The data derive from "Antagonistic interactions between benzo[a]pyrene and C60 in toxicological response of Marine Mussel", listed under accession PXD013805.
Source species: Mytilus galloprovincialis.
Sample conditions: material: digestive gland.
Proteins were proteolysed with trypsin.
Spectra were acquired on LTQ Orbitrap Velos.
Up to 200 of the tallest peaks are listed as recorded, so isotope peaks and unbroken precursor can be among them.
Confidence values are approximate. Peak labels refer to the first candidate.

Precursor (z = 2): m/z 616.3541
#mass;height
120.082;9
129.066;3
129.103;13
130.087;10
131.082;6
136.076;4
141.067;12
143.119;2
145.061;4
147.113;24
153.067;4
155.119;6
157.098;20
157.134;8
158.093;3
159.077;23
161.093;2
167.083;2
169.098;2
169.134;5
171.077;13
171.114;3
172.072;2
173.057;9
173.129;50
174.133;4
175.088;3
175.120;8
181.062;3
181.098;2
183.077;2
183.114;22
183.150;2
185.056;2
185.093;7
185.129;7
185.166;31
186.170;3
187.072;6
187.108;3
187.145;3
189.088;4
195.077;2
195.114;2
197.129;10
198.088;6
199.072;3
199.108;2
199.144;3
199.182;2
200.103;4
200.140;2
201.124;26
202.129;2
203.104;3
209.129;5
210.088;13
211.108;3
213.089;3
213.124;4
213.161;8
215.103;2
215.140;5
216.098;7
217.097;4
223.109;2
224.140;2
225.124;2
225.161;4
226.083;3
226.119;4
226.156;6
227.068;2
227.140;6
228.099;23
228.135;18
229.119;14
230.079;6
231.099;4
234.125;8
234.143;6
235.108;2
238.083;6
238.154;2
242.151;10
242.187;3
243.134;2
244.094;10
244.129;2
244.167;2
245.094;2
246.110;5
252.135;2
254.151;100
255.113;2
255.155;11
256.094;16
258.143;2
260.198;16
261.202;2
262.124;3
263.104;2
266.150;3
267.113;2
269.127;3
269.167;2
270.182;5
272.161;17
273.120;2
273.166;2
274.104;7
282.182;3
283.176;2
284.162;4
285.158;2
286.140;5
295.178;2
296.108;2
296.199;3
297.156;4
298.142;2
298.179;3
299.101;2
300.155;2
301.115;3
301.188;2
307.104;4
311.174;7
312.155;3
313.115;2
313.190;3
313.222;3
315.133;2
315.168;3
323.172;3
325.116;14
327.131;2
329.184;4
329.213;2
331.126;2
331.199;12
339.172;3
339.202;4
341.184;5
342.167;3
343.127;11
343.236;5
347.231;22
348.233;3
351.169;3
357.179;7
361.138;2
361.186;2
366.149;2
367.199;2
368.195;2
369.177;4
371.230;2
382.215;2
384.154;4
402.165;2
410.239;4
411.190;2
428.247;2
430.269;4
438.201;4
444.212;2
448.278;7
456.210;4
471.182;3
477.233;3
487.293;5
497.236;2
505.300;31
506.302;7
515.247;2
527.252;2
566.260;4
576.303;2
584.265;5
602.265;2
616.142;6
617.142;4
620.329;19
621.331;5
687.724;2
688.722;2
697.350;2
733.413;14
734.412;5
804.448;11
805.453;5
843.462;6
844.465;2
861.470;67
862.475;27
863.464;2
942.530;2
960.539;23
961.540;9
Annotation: 129.103 = y1-H2O | 130.087 = y1-NH3 | 131.082 = a2 | 141.067 = b2-H2O | 147.113 = y1 | 159.077 = b2 | 228.099 = int(GTS-H2O) | 228.135 = int(VGA) | 242.151 = int(GAL) | 242.187 = y2-H2O | 244.167 = a3 | 246.110 = int(GTS) | 254.151 = b3-H2O | 255.155 = b3-H2O+i | 256.094 = int(DGT-H2O) | 260.198 = y2 | 261.202 = y2+i | 270.182 = int(LVG) | 272.161 = b3 | 273.166 = b3+i | 274.104 = int(DGT) | 286.140 = int(LDG) | 300.155 = int(ALD) | 343.236 = a4 | 347.231 = y3 | 348.233 = y3+i | 357.179 = int(GALD) | 361.138 = int(DGTS) | 371.230 = b4 | 410.239 = b5-H2O | 428.247 = b5 | 430.269 = y4-H2O | 448.278 = y4 | 487.293 = y5-H2O | 505.300 = y5 | 506.302 = y5+i | 620.329 = y6 | 621.331 = y6+i | 733.413 = y7 | 734.412 = y7+i | 804.448 = y8 | 805.453 = y8+i | 843.462 = y9-H2O | 844.465 = y9-H2O+i | 861.470 = y9 | 862.475 = y9+i | 942.530 = y10-H2O | 960.539 = y10 | 961.540 = y10+i
Ranking:
1. ASLVGALDGTSLK [99%]
Theoretical neutral mass: 1230.6820 Da
Intensity explained: 47%
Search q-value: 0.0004
Protein: Vitellogenic carboxypeptidase-like protein (MGAL_10B061848, A0A8B6DLG6)
Position in protein: 62-74
Species: Mytilus galloprovincialis
Precursor neutral mass: 1230.694 Da